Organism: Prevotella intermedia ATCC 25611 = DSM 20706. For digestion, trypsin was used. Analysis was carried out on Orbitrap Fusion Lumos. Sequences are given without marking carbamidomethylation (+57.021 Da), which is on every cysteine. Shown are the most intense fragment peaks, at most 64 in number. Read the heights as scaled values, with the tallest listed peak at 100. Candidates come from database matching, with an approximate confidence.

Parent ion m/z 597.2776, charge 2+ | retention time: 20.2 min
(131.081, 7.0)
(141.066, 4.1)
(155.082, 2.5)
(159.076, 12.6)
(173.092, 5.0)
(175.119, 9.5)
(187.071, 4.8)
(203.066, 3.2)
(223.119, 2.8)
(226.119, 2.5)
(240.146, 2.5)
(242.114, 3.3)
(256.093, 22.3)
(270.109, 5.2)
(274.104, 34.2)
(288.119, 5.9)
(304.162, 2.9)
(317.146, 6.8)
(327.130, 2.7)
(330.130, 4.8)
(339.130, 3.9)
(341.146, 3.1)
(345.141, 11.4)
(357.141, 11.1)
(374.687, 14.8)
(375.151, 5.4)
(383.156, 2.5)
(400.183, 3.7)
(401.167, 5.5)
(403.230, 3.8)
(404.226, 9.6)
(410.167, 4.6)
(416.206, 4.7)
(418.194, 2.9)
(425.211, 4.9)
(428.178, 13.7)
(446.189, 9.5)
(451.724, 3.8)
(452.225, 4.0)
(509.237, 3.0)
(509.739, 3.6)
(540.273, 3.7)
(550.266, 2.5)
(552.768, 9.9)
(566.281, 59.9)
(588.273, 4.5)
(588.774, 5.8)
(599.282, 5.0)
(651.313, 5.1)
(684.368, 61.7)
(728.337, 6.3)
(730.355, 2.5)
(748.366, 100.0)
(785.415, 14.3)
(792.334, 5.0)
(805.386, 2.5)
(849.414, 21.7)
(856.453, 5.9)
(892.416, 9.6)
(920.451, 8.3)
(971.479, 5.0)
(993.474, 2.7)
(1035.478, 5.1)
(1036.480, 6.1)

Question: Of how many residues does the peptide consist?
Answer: 11 residues in total.

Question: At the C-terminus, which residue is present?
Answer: R, that is, arginine.

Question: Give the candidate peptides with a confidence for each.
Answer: ASDATPTM[Oxidation]VER
Confidence: almost certain

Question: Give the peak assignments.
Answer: a2+ (131.08) | b2-H2O+ (141.07) | AT-H2O internal (155.08) | b2+ (159.08) | AT internal (173.09) | y1+ (175.12) | DA internal (187.07) | SD internal (203.07) | b3-H2O+ (256.09) | DAT-H2O internal (270.11) | b3+ (274.10) | DAT internal (288.12) | y2+ (304.16) | a4+ (317.15) | b4-H2O+ (327.13) | b4+ (345.14) | y6++ (374.69) | SDAT internal (375.15) | y3+ (403.23) | y7-H2O++ (416.21) | a5+ (418.19) | y7++ (425.21) | b5-H2O+ (428.18) | b5+ (446.19) | y8-H2O++ (451.72) | y8-H2O++ isotope (452.23) | y9-H2O++ (509.24) | y9-H2O++ isotope (509.74) | y4+ (550.27) | precursor-H2O++ (588.27) | precursor-H2O++ isotope (588.77) | y5+ (651.31) | y6-CH4SO+ (684.37) | y6-H2O+ (730.36) | y6+ (748.37) | y7-CH4SO+ (785.42) | y7+ (849.41) | y8-CH4SO+ (856.45) | y8+ (920.45) | y9-CH4SO+ (971.48) | y9+ (1035.48) | y9+ isotope (1036.48)

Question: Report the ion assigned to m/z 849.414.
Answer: Ion y7+ is the peak at m/z 849.414: the last 7 residues (TPTMVER), charge 1+.